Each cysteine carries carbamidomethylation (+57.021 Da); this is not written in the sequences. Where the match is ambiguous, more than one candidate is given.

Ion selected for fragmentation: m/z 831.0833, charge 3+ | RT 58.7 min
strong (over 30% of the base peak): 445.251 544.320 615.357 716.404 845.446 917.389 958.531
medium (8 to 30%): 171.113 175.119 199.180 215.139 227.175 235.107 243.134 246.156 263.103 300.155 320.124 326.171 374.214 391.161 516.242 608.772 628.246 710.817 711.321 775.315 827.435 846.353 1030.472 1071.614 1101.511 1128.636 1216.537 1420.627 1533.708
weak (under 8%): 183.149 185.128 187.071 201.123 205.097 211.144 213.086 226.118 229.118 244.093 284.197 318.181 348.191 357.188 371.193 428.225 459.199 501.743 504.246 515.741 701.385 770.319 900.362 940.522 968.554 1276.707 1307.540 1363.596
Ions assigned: 175.119: y1, 246.156: y2, 374.214: y3, 445.251: y4, 544.320: y5, 615.357: y6, 716.404: y7, 845.446: y8, 958.531: y9, 1071.614: y10, 1128.636: y11, 628.246: b5, 775.315: b6, 846.353: b7, 917.389: b8, 459.199: b8^2, 1030.472: b9, 515.741: b9^2, 1101.511: b10, 1216.537: b11, 608.772: b11^2, 1363.596: b12, 1420.627: b13, 710.817: b13^2, 1533.708: b14, 357.188: y3-NH3, 428.225: y4-NH3, 827.435: y8-H2O, 940.522: y9-H2O, 900.362: b8-NH3, 171.113: GL internal, 185.128: AI internal, 187.071: AD internal, 199.180: LL-CO internal, 205.097: FG internal, 215.139: LE-CO internal, 227.175: LL internal, 235.107: DF-CO internal, 243.134: LE internal, 263.103: DF internal, 284.197: GLL internal, 300.155: IAD internal, 318.181: FGL internal, 320.124: DFG internal, 371.193: AIAD internal, 391.161: ADFG internal, 711.321: b13^2 isotope
Peptide: FNNHDFAAIADFGLLETAVAQAR - secure
PTMs: none; Mass error: -0.4 ppm; Matched intensity: 90%; Bonds covered: 18 of 22; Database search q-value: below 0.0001; Protein: Purine nucleoside phosphorylase DeoD-type (deoD, B6ER81); Species: Aliivibrio salmonicida; Measured neutral mass: 2490.228 Da; Residues the ladder does not order: F1-D5

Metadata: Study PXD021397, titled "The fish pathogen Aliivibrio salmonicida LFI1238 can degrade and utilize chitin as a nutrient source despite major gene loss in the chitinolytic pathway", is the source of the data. Sample species: Aliivibrio salmonicida LFI1238. Sample conditions: strain: LFI1238; medium: minimal medium with 1% beta-chitin as sole carbon source; time: mid-exponential phase. The enzyme used for digestion was trypsin. MS2 spectra: HCD, acquired on Q Exactive.